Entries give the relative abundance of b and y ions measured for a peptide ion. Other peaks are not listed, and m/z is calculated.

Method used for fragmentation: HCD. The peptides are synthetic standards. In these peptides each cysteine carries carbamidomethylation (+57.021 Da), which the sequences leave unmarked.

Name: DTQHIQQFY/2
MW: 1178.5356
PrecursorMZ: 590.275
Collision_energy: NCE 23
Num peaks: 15
182.081 482 y1
217.082 22 b2
329.150 440 y2
362.175 49 b6++
426.204 386 b7++
457.208 80 y3
482.199 78 b4
499.738 332 b8++
585.267 19 y4
595.283 163 b5
723.342 360 b6
835.410 13 y6
851.401 999 b7
963.468 22 y7
998.469 521 b8

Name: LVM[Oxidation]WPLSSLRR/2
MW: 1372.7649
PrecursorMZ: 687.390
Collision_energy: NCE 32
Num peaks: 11
175.119 744 y1
213.160 437 b2
360.195 999 b3
414.756 458 y7++
507.796 381 y8++
581.313 426 y9++
618.368 109 y5
630.848 131 y10++
828.505 894 y7
1014.584 271 y8
1199.661 143 b10

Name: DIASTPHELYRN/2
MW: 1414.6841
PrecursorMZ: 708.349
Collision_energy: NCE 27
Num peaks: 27
133.061 55 y1
229.118 367 b2
289.162 66 y2
300.155 296 b3
387.187 90 b4
416.209 108 y6++
426.198 16 b8++
452.225 145 y3
464.735 481 y7++
488.235 27 b5
515.259 102 y8++
558.775 237 y9++
565.309 122 y4
585.288 53 b6
594.294 541 y10++
642.323 106 b11++
650.836 183 y11++
694.352 134 y5
722.347 40 b7
831.411 76 y6
851.389 47 b8
928.464 999 y7
964.473 42 b9
1029.511 163 y8
1116.543 235 y9
1127.537 24 b10
1187.580 167 y10

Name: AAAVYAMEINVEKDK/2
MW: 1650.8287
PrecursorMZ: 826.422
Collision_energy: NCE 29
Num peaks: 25
143.081 160 b2
147.113 81 y1
214.119 845 b3
262.140 87 y2
313.187 411 b4
390.235 120 y3
476.250 177 b5
519.277 192 y4
547.287 160 b6
553.282 32 y9++
588.800 76 y10++
618.346 31 y5
670.332 373 y11++
678.328 23 b7
719.866 239 y12++
732.389 223 y6
755.385 139 y13++
790.903 87 y14++
807.371 62 b8
845.473 235 y7
974.515 316 y8
1105.556 584 y9
1176.593 861 y10
1339.656 999 y11
1438.725 78 y12

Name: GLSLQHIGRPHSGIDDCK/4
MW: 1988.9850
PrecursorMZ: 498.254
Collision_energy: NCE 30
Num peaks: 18
147.113 107 y1
171.113 195 b2
258.145 41 b3
307.143 528 y2
422.170 77 y3
452.223 49 y12+++
497.909 231 y13+++
537.197 19 y4
540.595 58 y14+++
578.290 99 y15+++
607.300 999 y16+++
621.288 291 y11++
677.830 234 y12++
707.303 41 y6
746.360 274 y13++
794.335 16 y7
810.389 43 y14++
1028.447 18 y9

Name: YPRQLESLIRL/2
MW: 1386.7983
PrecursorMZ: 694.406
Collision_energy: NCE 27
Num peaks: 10
132.102 247 y1
288.203 104 y2
417.224 183 b3
564.348 432 y9++
601.403 630 y5
628.859 999 b10++
787.410 636 b6
843.530 147 y7
971.588 300 y8
987.526 231 b8

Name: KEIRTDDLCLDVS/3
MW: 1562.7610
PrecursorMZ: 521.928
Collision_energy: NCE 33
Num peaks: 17
106.050 361 y1
205.118 127 y2
258.145 20 b2
371.229 13 b3
372.206 10 b6++
429.719 123 b7++
486.261 267 b8++
527.330 25 b4
566.277 808 b9++
622.819 191 b10++
680.332 999 b11++
729.867 19 b12++
743.405 43 b6
858.432 140 b7
971.516 161 b8
1131.546 44 b9
1359.657 40 b11

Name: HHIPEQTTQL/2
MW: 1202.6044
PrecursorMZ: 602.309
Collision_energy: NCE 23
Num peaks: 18
132.102 37 y1
260.160 490 y2
275.125 219 b2
361.208 199 y3
371.685 86 b6++
388.209 653 b3
422.209 213 b7++
462.256 105 y4
472.733 194 b8++
536.762 999 b9++
590.314 52 y5
614.305 116 b5
742.363 334 b6
816.410 454 y7
843.411 373 b7
929.494 71 y8
944.458 590 b8
1072.517 105 b9

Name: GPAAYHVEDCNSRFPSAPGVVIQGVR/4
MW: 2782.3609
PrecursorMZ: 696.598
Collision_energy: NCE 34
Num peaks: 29
155.081 605 b2
175.119 353 y1
226.119 300 b3
274.187 53 y2
286.679 61 y5++
297.156 171 b4
299.143 46 b6++
331.209 387 y3
413.198 31 b8++
459.267 765 y4
462.785 217 y9++
572.352 999 y5
597.278 196 b6
671.420 693 y6
696.346 238 b7
696.681 111 y19+++
770.488 112 y7
802.849 108 b14++
818.394 55 b23+++
825.389 64 b8
827.510 305 y8
870.424 68 b25+++
894.892 150 b16++
924.562 134 y9
930.410 330 b17++
940.416 69 b9
1007.447 356 b19++
1044.518 110 y19++
1056.981 160 b20++

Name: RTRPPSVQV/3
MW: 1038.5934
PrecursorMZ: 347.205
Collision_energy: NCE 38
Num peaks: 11
118.086 430 y1
207.632 70 b3++
256.159 217 b4++
258.156 45 b2
304.685 149 b5++
348.201 999 b6++
397.735 158 b7++
414.257 60 b3
461.764 35 b8++
608.363 105 b5
695.395 72 b6

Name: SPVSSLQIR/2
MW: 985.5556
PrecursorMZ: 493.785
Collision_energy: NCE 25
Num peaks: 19
175.119 57 y1
185.092 436 b2
284.160 328 b3
288.203 49 y2
308.692 4 y5++
352.208 5 y6++
371.193 116 b4
401.743 62 y7++
416.262 98 y3
450.269 639 y8++
458.225 22 b5
529.346 124 y4
571.309 12 b6
616.378 303 y5
699.367 14 b7
703.410 999 y6
802.478 378 y7
812.451 16 b8
899.531 11 y8

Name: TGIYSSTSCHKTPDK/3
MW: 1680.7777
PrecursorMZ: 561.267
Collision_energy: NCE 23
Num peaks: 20
147.113 14 y1
159.076 77 b2
272.160 178 b3
359.193 16 y3
435.224 34 b4
443.216 3 y7++
460.240 7 y4
486.732 10 y8++
522.256 10 b5
537.256 22 y9++
580.772 90 y10++
588.335 6 y5
624.288 368 y11++
662.304 4 b12++
705.820 999 y12++
725.394 3 y6
762.362 150 y13++
768.343 18 b14++
790.872 96 y14++
1247.568 2 y11

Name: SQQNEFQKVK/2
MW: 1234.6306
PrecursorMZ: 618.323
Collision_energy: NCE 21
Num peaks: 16
147.113 831 y1
216.098 894 b2
246.181 296 y2
344.156 226 b3
374.276 330 y3
495.736 203 b8++
510.777 999 y8++
545.270 203 b9++
587.242 215 b5
649.403 407 y5
778.446 178 y6
862.369 280 b7
892.489 609 y7
990.464 227 b8
1020.547 877 y8
1089.532 905 b9

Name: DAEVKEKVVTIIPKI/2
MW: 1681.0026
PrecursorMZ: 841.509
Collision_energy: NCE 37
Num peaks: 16
132.102 13 y1
187.071 320 b2
260.197 461 y2
316.114 643 b3
357.250 999 y3
415.182 151 b4
470.334 74 y4
672.320 180 b6
783.534 36 y7
800.415 120 b7
899.483 132 b8
998.552 128 b9
1099.599 71 b10
1139.740 23 y10
1212.683 87 b11
1325.767 82 b12